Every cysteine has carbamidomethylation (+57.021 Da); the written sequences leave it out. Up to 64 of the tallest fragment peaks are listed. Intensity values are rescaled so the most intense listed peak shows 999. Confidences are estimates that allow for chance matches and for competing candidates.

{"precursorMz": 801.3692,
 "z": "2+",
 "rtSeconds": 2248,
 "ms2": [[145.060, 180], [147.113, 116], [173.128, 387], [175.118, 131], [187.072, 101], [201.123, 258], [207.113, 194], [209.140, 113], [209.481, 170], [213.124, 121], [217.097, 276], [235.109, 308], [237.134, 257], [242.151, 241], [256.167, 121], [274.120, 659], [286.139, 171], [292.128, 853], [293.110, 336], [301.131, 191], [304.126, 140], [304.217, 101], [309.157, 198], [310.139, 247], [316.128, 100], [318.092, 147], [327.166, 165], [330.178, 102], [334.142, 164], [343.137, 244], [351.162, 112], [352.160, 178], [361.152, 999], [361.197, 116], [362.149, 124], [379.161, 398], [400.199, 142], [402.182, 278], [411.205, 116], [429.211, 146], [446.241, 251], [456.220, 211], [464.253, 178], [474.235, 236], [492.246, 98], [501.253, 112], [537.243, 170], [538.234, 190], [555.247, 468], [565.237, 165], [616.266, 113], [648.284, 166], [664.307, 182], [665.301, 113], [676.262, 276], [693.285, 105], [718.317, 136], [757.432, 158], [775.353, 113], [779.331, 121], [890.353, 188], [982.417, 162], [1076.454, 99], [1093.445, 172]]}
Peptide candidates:
#1 GSFSIQYTYHVDAN (99%)
Chemical formula: C72H100N18O24 | Calculated monoisotopic mass: 1600.7158 Da | Cleavages seen: 7 of 13 | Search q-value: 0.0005 | Observed mass: 1600.724 Da | Cleavage: one end was not made by the enzyme
Ion assignments:
mz,ion
145.060,b2
187.072,y2-NH3
274.120,b3-H2O
286.139,int VDA
292.128,b3
351.162,a4
352.160,int HVD
361.152,b4-H2O
379.161,b4
400.199,int YHV
474.235,b5-H2O
492.246,b5
537.243,y5-H2O
538.234,y5-NH3
555.247,y5
565.237,int YTYH
718.317,y6
982.417,y8
1093.445,y9-NH3

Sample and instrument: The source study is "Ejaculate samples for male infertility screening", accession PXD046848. Source organism: Homo sapiens. The sample: material: whole ejaculate; clinical group: healthy normozoospermic fertile. For digestion, trypsin was used. The peptides were measured on Q Exactive HF.